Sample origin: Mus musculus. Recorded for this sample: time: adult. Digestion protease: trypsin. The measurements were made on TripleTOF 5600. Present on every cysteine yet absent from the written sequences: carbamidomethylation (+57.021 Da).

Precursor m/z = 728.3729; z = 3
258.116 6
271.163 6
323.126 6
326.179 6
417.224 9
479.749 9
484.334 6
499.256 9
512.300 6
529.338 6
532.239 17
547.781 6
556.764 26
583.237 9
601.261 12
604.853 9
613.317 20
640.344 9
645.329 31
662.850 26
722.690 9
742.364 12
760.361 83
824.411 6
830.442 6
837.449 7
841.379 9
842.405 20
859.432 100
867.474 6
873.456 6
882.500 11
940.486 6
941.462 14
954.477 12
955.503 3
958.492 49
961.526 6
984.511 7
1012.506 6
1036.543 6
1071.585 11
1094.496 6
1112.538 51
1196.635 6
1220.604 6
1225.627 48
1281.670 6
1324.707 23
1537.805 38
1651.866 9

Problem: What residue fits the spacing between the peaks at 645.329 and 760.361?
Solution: The peaks are 115.032 apart, matching aspartate (D) with residue mass 115.027.

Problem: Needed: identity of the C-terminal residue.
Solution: The residue is arginine (R).

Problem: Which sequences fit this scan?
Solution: NRLQQELDDLVVDLDNQR
How sure: almost certain
Runners-up: none close

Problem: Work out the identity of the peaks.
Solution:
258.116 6 y4-NH3++
271.163 6 ?
323.126 6 ?
326.179 6 ?
417.224 9 y3
479.749 9 y8++
484.334 6 ?
499.256 9 b8++
512.300 6 b4
529.338 6 ?
532.239 17 y4
547.781 6 ?
556.764 26 b9++
583.237 9 ?
601.261 12 ?
604.853 9 ?
613.317 20 b10++
640.344 9 b5
645.329 31 y5
662.850 26 b11++
722.690 9 prec-NH3+++
742.364 12 ?
760.361 83 y6
824.411 6 ?
830.442 6 ?
837.449 7 ?
841.379 9 ?
842.405 20 y7-NH3
859.432 100 y7
867.474 6 ?
873.456 6 ?
882.500 11 ?
940.486 6 y8-H2O
941.462 14 y8-NH3
954.477 12 ?
955.503 3 ?
958.492 49 y8
961.526 6 ?
984.511 7 ?
1012.506 6 ?
1036.543 6 ?
1071.585 11 y9
1094.496 6 ?
1112.538 51 b9
1196.635 6 ?
1220.604 6 ?
1225.627 48 b10
1281.670 6 ?
1324.707 23 b11
1537.805 38 ?
1651.866 9 b14

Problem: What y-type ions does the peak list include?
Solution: y3, y4, y5, y6, y7, y8 and y9.

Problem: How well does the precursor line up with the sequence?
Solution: The calculated m/z comes out at 728.3732, for an error of -0.4 ppm.

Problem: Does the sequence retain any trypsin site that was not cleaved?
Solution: Missed cleavage count: 1; located after R2.